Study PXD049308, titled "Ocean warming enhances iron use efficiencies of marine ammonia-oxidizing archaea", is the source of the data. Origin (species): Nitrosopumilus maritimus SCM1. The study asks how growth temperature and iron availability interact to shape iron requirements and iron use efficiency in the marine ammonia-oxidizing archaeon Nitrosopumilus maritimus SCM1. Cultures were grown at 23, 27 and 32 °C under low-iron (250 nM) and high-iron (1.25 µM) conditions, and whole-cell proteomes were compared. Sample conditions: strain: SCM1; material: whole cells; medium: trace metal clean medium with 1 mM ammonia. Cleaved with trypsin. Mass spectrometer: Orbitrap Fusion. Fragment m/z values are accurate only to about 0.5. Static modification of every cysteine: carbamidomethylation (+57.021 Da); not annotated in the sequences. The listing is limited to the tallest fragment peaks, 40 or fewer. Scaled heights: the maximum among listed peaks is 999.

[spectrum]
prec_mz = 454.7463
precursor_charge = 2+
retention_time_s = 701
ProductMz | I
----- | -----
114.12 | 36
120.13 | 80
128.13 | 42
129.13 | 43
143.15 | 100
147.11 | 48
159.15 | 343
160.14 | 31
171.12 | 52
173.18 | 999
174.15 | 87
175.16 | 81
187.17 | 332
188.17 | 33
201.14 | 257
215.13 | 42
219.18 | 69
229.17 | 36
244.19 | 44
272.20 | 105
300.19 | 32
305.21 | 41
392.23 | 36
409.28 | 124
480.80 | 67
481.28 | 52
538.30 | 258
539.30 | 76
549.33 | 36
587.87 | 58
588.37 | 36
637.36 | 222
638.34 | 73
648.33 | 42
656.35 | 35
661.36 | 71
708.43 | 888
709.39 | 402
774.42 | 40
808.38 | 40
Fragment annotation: 175.16 (y1), 409.28 (y3), 538.30 (y4), 637.36 (y5), 708.43 (y6), 201.14 (b2), 272.20 (b3), 229.17 (y2-NH3), 392.23 (y3-NH3), 173.18 (a2), 244.19 (a3), 539.30 (y4 iso1), 638.34 (y5 iso1), 709.39 (y6 iso1)
Best candidate: SIAVEYAR (0.99)
Modifications: none
Elemental formula: C40H65N11O13
Theoretical neutral mass: 907.4763 Da
Backbone bonds with an ion: 5 of 7
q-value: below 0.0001
Source protein: Short-chain dehydrogenase/reductase SDR (Nmar_0634, A9A3A1)
Species: Nitrosopumilus maritimus
Neutral mass: 907.478 Da